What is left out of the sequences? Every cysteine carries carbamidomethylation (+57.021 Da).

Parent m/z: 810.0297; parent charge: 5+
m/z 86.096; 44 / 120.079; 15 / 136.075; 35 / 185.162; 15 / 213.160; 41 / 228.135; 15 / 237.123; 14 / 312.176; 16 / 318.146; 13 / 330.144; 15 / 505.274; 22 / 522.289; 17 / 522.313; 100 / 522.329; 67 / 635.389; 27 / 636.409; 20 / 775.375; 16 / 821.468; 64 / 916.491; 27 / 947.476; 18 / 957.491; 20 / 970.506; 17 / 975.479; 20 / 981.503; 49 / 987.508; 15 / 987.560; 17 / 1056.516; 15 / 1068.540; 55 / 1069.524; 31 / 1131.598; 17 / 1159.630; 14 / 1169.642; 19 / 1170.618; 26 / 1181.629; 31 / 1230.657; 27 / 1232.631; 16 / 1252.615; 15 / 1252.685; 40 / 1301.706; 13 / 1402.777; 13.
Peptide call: IVLGGFSQGGALSLYTALTCPHPLAGIVALSCWLPLHR
Probability correct: 90%
Mods: only the fixed ones | Calculated mass: 4045.1434 Da | Precursor mass error: -7.7 ppm | Bond coverage: 11 of 37 | Protein: Acyl-protein thioesterase 2 (LYPLA2, O95372) | Species: Homo sapiens | Neutral mass: 4045.112 Da
Fragment ions: 86.096 immonium L/I; 120.079 immonium F; 136.075 immonium Y; 185.162 a2; 213.160 b2; 228.135 int. LGG; 312.176 y2; 522.313 y4; 635.389 y5; 821.468 y6; 916.491 b10; 970.506 b11-NH3; 981.503 y7; 987.508 b11; 1068.540 y8; 1169.642 b13-H2O; 1170.618 b13-NH3; 1181.629 y9; 1252.685 y10

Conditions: Organism of origin: Homo sapiens. Experimental condition: strain: 414C2 induced pluripotent stem cell line; material: cells. Proteins were proteolysed with trypsin. The mass spectrometer used for acquisition was TripleTOF 5600.